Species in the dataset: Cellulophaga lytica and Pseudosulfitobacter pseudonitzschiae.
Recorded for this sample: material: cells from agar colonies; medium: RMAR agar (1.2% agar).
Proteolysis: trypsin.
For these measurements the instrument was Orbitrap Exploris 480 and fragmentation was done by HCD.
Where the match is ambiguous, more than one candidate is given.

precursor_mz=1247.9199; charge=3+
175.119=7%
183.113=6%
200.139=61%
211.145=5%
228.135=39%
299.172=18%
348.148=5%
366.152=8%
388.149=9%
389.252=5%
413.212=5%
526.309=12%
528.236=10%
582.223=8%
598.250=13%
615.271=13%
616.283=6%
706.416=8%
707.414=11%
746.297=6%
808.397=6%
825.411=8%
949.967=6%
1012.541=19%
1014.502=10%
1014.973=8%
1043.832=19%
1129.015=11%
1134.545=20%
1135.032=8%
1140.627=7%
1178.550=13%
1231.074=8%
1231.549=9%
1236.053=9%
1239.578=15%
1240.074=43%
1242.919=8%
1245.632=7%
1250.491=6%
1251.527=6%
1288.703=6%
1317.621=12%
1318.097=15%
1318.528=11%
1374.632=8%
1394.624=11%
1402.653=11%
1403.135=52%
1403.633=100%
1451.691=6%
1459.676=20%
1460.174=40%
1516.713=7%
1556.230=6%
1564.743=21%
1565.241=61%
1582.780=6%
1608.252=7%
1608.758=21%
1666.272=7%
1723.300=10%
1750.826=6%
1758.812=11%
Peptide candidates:
#1 NIANDSPIIGNYDVNDEGSGDMYFKGANMIHTLR | 90%
Modified residues: none; Elemental formula: C160H245N45O55S2; Precursor mass error: +4.8 ppm; Matched intensity: 25%; Backbone bonds with an ion: 11 of 33; Taxon: Cellulophaga lytica; Precursor neutral mass: 3740.738 Da; Stretches of unproven order: N1-I2, P7-I8, I9-F24, G26-I30, T32-L33
Peak labels: y1 (175.119), y3 (389.252), y4 (526.309), y9 (1012.541), y10 (1140.627), b2 (228.135), b3 (299.172), b4 (413.212), b5 (528.236), b6 (615.271), b8 (825.411), b6-NH3 (598.250), b8-NH3 (808.397), b15-H2O (1582.780), a2 (200.139), internal ANDS (388.149)